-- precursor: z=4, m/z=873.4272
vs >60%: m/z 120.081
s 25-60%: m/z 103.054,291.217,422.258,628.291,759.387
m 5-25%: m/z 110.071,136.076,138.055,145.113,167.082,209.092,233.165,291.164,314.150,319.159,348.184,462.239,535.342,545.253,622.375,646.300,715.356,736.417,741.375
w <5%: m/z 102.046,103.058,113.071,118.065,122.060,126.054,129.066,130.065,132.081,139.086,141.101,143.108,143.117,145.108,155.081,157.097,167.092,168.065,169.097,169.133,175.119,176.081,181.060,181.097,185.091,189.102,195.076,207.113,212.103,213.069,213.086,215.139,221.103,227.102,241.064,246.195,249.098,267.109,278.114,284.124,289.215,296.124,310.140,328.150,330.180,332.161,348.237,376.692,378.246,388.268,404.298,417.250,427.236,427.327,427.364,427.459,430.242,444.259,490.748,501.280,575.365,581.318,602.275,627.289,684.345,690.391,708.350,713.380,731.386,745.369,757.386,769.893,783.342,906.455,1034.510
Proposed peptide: (itraq4)-C(pam)PETLFQPSFIGMESAGIHETTYNSIMK(itraq4)
Estimated probability: 40%
What each peak is:
- 291.217: y1
- 422.258: y2
- 535.342: y3
- 622.375: y4
- 736.417: y5
- 684.345: y10^2
- 319.159: b1
- 545.253: b3
- 646.300: b4
- 759.387: b5
- 906.455: b6
- 1034.510: b7
- 628.291: b4-H2O
- 741.375: b5-H2O
- 291.164: a1
- 731.386: a5
- 129.066: int(AG)
- 157.097: int(PS-CO)
- 167.082: int(PS-H2O)
- 185.091: int(PS)
- 209.092: int(PE-H2O)
- 215.139: int(TL)
- 227.102: int(PE)
- 249.098: int(HE-H2O)
- 267.109: int(HE)
- 278.114: int(YN)
- 310.140: int(PET-H2O)
- 314.150: int(PSF-H2O)
- 328.150: int(PET)
- 332.161: int(PSF)
- 110.071: Imm-H
- 120.081: Imm-F
- 136.076: Imm-Y

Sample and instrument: The sample is from Homo sapiens. Experimental condition: material: brain vessel tissue; groups in itraq mix: control and three intracranial aneurysm subgroups (pooled). Digestion protease: trypsin. For these measurements the instrument was LTQ Orbitrap and fragmentation was done by HCD.